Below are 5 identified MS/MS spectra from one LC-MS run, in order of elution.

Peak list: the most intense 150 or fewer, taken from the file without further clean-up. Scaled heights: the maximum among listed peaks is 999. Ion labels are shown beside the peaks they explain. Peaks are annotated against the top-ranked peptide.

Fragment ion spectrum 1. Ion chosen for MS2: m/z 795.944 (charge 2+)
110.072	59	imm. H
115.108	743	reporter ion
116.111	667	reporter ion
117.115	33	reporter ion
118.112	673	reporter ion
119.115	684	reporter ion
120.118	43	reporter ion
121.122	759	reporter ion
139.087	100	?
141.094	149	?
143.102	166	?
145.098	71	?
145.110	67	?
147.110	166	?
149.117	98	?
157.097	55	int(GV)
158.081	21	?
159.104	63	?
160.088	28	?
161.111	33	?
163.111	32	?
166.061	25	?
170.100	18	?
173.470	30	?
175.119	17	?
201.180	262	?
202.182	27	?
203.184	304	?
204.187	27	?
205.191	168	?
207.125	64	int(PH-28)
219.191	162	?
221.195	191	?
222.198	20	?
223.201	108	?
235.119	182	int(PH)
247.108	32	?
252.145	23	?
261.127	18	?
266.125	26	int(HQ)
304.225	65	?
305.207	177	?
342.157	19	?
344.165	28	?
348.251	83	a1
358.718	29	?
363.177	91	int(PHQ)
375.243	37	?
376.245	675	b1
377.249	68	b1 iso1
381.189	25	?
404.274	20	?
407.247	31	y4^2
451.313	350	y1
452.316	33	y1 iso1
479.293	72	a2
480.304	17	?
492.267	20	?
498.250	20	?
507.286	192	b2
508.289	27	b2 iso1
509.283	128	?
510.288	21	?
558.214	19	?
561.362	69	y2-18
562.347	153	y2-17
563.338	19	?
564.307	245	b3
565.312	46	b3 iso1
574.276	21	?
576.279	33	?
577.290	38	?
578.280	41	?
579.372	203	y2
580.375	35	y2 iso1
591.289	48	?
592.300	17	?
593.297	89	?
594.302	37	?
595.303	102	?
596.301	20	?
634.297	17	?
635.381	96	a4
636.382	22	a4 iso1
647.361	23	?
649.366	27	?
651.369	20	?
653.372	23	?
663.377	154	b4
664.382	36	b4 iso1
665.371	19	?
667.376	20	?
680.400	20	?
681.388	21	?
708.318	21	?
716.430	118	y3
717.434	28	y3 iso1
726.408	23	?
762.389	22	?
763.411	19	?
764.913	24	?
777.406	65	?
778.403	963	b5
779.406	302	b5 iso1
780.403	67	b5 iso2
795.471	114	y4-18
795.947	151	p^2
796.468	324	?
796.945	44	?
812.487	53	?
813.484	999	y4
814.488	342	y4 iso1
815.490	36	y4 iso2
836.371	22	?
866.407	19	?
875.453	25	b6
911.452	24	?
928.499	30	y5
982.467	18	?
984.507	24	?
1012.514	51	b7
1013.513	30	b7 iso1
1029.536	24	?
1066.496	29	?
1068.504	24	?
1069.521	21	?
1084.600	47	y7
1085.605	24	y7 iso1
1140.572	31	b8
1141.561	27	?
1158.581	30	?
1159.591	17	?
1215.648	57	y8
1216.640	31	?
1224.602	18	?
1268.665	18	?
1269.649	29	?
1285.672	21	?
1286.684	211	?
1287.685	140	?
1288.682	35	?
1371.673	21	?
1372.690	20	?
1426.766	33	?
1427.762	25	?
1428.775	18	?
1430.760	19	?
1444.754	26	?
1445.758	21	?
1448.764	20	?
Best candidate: (+304.21)-AMGVDPHQK(+304.21)
Assignment confidence: 99%

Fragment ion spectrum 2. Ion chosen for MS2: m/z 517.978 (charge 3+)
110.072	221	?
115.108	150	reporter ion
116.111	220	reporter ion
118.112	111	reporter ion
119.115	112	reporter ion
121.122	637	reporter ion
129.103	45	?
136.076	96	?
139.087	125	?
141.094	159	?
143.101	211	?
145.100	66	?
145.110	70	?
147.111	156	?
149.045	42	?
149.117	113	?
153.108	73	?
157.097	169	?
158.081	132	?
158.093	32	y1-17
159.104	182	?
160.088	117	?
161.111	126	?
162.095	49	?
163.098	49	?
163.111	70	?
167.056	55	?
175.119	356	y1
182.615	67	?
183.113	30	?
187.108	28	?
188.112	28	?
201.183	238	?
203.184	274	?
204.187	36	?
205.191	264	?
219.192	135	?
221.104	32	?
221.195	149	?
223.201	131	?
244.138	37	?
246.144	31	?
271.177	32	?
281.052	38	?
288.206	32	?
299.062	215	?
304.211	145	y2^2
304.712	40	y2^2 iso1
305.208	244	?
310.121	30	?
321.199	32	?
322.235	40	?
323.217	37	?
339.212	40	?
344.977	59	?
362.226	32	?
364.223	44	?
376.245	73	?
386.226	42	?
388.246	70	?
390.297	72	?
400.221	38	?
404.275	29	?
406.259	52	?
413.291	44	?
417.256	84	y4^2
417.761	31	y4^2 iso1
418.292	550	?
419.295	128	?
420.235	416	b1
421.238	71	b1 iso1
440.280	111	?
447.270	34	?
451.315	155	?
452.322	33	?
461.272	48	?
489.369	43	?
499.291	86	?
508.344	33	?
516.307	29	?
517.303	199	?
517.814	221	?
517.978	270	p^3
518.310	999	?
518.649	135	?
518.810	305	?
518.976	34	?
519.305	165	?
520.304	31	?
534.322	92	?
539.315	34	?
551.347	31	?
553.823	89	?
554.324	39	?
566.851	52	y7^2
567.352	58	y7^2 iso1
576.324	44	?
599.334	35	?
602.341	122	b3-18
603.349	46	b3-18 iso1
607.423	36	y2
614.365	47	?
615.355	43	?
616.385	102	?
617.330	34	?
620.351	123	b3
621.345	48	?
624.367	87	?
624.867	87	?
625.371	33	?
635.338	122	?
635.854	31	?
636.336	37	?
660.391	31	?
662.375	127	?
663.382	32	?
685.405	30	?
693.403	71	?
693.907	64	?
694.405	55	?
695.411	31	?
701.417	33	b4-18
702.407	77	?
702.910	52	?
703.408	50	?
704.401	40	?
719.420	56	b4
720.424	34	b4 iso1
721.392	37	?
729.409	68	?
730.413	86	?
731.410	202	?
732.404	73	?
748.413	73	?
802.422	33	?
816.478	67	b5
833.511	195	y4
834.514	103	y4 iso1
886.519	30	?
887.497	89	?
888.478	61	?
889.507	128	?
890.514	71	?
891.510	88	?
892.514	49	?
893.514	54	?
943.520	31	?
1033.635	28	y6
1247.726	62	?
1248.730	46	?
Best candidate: (+304.21)-DVTVPEK(+304.21)R
Assignment confidence: 99%

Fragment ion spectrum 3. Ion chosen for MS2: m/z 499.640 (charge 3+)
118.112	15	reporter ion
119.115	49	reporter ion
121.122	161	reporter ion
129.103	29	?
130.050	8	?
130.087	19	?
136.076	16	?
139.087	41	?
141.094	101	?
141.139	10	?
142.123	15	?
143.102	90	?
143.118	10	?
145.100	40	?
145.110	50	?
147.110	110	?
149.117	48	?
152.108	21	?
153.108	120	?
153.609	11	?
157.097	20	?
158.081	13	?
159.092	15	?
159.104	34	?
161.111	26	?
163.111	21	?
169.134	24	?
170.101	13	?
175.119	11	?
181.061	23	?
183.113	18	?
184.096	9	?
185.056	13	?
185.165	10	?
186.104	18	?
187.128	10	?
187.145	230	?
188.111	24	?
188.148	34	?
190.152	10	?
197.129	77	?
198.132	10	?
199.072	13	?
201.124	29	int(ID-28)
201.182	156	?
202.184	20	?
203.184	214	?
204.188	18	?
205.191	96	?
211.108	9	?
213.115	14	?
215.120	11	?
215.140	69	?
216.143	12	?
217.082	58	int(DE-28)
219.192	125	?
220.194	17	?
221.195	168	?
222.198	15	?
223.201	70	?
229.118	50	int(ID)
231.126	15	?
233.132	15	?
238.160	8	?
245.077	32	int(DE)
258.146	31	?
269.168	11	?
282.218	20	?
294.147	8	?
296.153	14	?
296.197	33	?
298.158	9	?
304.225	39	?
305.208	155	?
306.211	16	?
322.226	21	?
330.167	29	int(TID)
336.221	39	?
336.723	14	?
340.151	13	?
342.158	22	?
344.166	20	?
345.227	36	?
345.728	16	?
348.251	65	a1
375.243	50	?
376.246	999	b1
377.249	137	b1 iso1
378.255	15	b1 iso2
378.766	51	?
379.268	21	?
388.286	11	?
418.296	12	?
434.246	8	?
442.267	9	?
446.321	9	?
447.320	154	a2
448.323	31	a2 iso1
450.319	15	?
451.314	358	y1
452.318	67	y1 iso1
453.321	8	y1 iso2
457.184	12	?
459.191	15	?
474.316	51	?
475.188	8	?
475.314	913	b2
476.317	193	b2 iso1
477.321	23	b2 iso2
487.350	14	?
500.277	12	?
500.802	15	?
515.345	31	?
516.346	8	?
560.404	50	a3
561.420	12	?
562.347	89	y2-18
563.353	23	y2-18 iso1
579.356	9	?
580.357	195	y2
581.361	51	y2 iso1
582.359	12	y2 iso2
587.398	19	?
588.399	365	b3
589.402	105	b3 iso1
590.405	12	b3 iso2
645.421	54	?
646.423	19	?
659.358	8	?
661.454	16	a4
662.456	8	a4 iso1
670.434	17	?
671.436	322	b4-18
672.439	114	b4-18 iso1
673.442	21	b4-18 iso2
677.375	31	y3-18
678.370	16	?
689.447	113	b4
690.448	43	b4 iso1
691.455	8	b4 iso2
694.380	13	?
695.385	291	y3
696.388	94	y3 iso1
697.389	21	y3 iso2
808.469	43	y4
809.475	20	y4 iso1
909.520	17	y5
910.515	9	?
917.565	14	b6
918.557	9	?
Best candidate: (+304.21)-AVLTIDEK(+304.21)
Assignment confidence: 99%

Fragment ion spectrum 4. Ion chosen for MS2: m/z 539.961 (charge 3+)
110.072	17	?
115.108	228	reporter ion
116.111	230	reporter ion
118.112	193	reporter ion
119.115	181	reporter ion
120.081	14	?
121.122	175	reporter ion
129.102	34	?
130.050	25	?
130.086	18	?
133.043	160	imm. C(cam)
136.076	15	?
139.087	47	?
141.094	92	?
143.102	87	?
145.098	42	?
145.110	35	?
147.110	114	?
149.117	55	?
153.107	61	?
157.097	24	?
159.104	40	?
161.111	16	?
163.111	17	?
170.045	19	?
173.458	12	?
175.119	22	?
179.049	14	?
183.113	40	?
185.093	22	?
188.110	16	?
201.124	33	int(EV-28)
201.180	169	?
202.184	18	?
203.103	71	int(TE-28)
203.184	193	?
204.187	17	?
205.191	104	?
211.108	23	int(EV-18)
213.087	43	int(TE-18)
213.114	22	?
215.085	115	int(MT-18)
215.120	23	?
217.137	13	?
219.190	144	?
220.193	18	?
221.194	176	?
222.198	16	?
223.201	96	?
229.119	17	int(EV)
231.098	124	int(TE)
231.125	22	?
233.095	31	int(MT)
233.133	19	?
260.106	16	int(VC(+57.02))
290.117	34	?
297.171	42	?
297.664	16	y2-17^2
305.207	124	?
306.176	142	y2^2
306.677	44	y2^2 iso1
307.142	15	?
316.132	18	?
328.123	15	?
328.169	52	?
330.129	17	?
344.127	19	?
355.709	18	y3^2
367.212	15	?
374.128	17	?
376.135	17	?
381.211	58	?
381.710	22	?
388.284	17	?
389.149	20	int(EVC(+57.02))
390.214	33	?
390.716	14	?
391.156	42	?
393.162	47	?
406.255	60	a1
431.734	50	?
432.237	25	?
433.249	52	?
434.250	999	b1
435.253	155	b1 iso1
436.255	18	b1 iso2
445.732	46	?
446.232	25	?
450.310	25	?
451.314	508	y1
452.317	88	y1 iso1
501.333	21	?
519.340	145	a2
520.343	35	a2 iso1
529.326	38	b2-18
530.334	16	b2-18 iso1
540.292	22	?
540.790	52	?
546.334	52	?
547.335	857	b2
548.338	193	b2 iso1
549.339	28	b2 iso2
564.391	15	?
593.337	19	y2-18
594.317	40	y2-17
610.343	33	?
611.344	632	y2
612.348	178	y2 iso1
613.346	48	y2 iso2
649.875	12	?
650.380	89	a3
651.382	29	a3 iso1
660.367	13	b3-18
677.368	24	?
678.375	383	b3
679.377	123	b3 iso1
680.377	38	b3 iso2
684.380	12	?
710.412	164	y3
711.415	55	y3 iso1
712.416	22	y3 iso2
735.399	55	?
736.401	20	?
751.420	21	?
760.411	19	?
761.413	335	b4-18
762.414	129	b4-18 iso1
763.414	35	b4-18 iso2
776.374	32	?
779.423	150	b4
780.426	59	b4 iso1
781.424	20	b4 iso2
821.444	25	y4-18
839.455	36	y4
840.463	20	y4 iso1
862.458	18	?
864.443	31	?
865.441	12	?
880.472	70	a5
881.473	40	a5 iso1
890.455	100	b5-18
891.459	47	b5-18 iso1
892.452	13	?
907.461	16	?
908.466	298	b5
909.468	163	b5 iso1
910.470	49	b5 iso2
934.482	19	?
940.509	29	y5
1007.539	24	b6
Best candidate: (+304.21)-ELMTEVC(+57.02)K(+304.21)
Assignment confidence: 99%

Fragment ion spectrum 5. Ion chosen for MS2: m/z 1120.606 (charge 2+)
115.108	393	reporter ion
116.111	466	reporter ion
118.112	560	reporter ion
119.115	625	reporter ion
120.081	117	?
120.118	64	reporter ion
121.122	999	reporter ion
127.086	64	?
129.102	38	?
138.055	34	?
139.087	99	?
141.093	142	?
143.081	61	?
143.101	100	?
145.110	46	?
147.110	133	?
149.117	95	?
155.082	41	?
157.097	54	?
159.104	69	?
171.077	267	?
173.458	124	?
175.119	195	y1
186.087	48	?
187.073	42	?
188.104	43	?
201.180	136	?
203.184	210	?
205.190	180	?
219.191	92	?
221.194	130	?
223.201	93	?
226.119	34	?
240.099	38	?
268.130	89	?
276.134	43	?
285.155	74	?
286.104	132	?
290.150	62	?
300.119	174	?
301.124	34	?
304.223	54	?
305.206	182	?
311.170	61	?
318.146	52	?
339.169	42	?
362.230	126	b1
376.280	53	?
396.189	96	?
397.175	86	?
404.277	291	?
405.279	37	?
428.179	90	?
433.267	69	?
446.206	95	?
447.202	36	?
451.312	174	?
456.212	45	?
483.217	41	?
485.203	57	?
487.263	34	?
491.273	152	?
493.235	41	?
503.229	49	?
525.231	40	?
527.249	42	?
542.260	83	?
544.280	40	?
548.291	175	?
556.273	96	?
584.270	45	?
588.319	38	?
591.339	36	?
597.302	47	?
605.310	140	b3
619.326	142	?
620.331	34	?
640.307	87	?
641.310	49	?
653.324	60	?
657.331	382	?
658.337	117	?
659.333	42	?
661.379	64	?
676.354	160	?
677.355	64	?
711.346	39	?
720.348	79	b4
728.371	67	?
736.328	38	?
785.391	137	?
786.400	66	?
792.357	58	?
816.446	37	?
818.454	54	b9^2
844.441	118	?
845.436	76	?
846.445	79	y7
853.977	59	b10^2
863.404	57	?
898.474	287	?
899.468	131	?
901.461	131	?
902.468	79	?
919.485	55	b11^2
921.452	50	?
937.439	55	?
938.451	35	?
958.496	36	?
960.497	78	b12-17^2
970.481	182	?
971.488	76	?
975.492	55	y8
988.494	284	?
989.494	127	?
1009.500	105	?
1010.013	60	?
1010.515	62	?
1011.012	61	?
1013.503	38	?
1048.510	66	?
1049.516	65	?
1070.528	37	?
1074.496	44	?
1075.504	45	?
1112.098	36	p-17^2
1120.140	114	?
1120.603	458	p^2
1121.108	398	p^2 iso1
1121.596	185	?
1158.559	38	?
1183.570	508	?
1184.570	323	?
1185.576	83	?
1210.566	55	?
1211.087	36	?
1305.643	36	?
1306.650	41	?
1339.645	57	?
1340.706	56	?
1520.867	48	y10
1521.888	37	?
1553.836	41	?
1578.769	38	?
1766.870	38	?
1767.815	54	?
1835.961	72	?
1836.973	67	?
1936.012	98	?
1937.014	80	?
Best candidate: (+304.21)-GQDDLK(+304.21)EQLAMVER
Assignment confidence: 90%

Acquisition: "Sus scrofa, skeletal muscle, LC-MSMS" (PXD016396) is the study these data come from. Organism: Sus scrofa domesticus. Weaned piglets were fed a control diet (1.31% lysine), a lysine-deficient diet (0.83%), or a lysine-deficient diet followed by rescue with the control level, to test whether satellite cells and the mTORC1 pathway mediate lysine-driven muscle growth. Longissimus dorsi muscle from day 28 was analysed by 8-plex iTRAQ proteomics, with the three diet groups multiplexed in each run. Protein digestion was performed with trypsin. Tandem mass spectra were obtained on Orbitrap Fusion by means of HCD fragmentation.